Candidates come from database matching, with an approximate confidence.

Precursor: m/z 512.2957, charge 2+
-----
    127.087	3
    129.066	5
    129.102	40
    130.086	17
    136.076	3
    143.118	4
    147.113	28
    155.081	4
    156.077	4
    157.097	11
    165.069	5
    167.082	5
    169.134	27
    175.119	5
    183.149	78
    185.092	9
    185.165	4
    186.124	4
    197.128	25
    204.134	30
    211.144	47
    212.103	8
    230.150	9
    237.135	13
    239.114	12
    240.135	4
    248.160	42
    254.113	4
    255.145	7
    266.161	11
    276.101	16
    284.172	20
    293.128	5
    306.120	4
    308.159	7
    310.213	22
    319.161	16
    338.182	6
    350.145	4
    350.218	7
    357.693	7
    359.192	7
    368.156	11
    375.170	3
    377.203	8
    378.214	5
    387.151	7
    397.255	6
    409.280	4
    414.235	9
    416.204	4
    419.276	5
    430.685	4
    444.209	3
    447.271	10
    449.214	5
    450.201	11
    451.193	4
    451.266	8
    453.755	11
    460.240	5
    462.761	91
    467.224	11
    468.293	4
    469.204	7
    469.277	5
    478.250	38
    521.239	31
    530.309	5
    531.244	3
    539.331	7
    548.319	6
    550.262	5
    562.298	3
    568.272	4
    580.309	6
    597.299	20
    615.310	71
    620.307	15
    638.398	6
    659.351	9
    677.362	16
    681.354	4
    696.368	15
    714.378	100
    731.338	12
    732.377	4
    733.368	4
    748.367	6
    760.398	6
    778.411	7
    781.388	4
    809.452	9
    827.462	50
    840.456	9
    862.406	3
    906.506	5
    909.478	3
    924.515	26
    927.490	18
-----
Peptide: VPIVHTETK (99%)
Modified residues: none
Share of listed intensity explained: 68%
Source protein: Protein 4.1 (EPB41, P11171)
Location: 755-763
Taxon: Homo sapiens
Measured neutral mass: 1022.577 Da
Stretches of unproven order: none
Assignments: 129.102 [y1-H2O] | 130.086 [y1-NH3] | 147.113 [y1] | 169.134 [a2] | 183.149 [int PI-CO] | 197.128 [b2] | 211.144 [int PI] | 230.150 [y2-H2O] | 237.135 [int VH] | 239.114 [int HT] | 248.160 [y2] | 308.159 [y5^2] | 310.213 [b3] | 338.182 [int VHT] | 350.145 [int HTE-H2O] | 350.218 [int IVH] | 357.693 [y6^2] | 359.192 [y3-H2O] | 368.156 [int HTE] | 377.203 [y3] | 409.280 [b4] | 414.235 [y7^2] | 447.271 [int PIVH] | 451.266 [int IVHT] | 453.755 [y8-H2O^2] | 460.240 [y4-H2O] | 462.761 [y8^2] | 467.224 [int VHTE] | 469.204 [int HTET] | 478.250 [y4] | 548.319 [int PIVHT] | 597.299 [y5-H2O] | 615.310 [y5] | 677.362 [int PIVHTE] | 696.368 [y6-H2O] | 714.378 [y6] | 809.452 [y7-H2O] | 827.462 [y7] | 906.506 [y8-H2O] | 924.515 [y8]

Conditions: Organism: Homo sapiens. Sample conditions: clinical group: histologically normal; time: adult; material: CD4+ T cells; extract: basic reversed-phase peptide fractionation; method: basic reversed-phase fractionation, LTQ Orbitrap Elite; fraction: 21. Peptides were fragmented with HCD.